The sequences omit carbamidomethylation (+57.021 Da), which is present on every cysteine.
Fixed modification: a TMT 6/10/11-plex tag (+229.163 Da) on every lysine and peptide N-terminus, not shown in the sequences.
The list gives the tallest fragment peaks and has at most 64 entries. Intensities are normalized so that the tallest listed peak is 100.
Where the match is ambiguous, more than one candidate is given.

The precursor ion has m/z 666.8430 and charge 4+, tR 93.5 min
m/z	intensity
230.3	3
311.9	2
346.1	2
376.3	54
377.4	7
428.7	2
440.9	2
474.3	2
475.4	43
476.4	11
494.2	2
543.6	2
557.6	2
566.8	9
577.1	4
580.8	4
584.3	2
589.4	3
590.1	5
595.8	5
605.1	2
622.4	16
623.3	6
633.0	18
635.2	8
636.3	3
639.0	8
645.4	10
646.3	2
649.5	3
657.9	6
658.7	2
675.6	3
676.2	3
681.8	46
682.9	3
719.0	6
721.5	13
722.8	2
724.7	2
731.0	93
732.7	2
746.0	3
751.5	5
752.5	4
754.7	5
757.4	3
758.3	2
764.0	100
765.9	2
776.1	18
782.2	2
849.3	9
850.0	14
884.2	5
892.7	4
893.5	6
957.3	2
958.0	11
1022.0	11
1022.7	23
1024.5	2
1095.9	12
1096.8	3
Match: HRPNPEAEEFNFSEEFVK (confidence 99%)
Modifications: only the fixed ones
Elemental formula: C115[13C]8H180N28[15N]2O36
Theoretical neutral mass: 2663.3386 Da
Mass error: +1.6 ppm
Cleavages seen: 8 of 17
Species: Paratrimastix pyriformis
Precursor neutral mass: 2663.343 Da
Order taken from the database: H1-E9, S13-E14
Peak labels:
* 376.3 = y1
* 475.4 = y2
* 622.4 = y3
* 751.5 = y4
* 645.4 = b9^2
* 719.0 = b10^2
* 776.1 = b11^2
* 849.3 = b12^2
* 566.8 = b12^3
* 639.0 = b14^3
* 1022.0 = b15^2
* 681.8 = b15^3
* 1095.9 = b16^2
* 731.0 = b16^3
* 764.0 = b17^3
* 377.4 = y1+i
* 476.4 = y2+i
* 623.3 = y3+i

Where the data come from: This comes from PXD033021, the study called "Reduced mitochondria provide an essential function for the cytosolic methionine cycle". Taxonomy: Paratrimastix pyriformis. Recorded for this sample: material: cells; tmt channels: differential centrifugation subcellular fractions (LOPIT). Proteolysis: trypsin. Data were collected with CID fragmentation on Orbitrap Fusion. The fragment scans are low resolution (about ±0.5 m/z).